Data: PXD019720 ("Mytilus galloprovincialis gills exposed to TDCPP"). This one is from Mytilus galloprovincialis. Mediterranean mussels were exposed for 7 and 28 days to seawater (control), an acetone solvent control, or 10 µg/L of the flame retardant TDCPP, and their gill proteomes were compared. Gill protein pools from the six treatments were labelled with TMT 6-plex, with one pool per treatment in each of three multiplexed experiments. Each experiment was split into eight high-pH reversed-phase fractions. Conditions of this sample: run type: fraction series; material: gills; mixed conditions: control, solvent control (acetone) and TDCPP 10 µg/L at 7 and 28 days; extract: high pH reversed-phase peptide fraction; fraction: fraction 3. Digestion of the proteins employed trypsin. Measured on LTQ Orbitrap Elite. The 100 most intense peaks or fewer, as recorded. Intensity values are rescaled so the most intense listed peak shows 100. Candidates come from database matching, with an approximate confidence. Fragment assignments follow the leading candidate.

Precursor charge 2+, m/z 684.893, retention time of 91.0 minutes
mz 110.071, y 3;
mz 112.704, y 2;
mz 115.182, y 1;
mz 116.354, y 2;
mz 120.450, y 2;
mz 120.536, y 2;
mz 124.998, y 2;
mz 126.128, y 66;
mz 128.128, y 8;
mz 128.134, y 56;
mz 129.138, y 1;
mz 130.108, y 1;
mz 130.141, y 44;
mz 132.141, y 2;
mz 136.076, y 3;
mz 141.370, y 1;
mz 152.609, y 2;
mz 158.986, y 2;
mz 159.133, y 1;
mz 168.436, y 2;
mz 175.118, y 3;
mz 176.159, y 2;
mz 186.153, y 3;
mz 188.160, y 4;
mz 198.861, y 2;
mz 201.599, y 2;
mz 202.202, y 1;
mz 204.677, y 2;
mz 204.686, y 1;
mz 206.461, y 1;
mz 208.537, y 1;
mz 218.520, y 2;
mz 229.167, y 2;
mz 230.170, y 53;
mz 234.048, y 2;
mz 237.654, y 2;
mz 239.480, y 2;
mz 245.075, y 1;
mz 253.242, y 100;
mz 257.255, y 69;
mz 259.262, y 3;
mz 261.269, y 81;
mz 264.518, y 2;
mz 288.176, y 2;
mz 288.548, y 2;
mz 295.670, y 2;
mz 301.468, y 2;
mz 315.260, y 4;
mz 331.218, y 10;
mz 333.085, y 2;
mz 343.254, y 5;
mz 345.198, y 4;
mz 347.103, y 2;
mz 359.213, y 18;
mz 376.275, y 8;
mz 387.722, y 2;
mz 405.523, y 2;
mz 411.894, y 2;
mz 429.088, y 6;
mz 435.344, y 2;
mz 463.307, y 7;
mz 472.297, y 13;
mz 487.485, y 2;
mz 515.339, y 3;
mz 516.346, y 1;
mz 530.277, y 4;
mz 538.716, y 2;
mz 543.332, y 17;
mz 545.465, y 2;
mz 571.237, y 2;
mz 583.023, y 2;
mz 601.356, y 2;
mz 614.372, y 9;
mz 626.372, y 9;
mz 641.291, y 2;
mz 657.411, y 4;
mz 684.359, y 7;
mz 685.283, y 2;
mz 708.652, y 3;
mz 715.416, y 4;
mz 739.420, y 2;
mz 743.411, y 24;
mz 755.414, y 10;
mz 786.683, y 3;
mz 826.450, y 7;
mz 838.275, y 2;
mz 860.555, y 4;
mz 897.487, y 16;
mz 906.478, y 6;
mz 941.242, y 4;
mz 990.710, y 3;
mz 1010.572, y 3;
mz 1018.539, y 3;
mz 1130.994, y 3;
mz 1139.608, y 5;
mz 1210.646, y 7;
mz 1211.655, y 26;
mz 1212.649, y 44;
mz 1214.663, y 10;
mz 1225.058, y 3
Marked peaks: tag reporter (126.13); tag reporter (128.13); tag reporter (128.13); tag reporter (129.14); tag reporter (130.14); immonium Y (136.08); cleaved tag (230.17); a1 (331.22); b1 (359.21); y1 (376.28); y2 (463.31); b2 (472.30); a3 (515.34); a3 13C (516.35); b3 (543.33); b4 (614.37); y3 (626.37); a5 (715.42); b5 (743.41); y4 (755.41); y5 (826.45); y6 (897.49); b6 (906.48); y7 (1010.57)
Top hit: [+229.1629]-ELAAEYSK[+229.1629]
Confidence: very strong, 99%
Mods: a TMT 6/10/11-plex tag on the N-terminus and a TMT 6/10/11-plex tag on K8; Formula: C56[13C]8H103N11[15N]2O19; Intensity explained: 44%; Bond coverage: 7 of 7; Neutral mass: 1367.771 Da